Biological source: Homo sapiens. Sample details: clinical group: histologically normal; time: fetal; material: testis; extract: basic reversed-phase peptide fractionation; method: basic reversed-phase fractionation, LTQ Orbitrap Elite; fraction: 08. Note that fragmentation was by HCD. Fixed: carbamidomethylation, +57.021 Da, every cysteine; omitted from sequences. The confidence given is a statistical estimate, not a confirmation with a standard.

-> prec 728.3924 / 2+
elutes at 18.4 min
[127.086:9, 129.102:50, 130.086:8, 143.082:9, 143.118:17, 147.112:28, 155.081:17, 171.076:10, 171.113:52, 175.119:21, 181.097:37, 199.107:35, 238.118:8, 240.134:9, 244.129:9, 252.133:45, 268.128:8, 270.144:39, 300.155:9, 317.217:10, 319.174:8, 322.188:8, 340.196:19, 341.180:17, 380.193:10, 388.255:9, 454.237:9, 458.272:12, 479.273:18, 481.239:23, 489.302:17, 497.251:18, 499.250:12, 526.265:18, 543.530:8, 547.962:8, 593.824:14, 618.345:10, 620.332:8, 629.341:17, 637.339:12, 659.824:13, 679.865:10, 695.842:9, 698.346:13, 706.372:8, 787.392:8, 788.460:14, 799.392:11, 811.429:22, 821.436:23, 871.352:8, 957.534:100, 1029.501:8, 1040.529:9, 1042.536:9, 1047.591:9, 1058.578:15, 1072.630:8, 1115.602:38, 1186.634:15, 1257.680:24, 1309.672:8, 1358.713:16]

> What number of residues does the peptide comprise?
A total of 15 residues.

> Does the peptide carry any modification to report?
No modification to report.

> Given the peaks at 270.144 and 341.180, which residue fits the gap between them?
For a gap of 71.036, the match is alanine (A), with residue mass 71.037.

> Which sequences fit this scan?
PTAAGTPNKETAGLK
Confidence: very high, 99%

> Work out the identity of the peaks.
{"129.102": "y1-18", "130.086": "y1-17", "143.082": "int. AA", "147.112": "y1", "171.113": "a2", "181.097": "b2-18", "199.107": "b2", "244.129": "int. TAA", "252.133": "b3-18", "270.144": "b3", "317.217": "y3", "340.196": "int. PNK", "341.180": "b4", "380.193": "b5-18", "388.255": "y4", "479.273": "y9^2", "481.239": "b6-18", "489.302": "y5", "499.250": "b6", "593.824": "y12^2", "618.345": "y6", "620.332": "y13-18^2", "629.341": "y13^2", "679.865": "y14^2", "957.534": "y9", "1058.578": "y10", "1115.602": "y11", "1186.634": "y12", "1257.680": "y13", "1309.672": "b14", "1358.713": "y14"}

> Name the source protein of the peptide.
Caldesmon (CALD1, Q05682), residues 725 to 739.

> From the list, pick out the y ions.
y1, y3, y4, y5, y6, y9, y10, y11, y12, y13 and y14.

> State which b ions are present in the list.
b2, b3, b4, b6 and b14.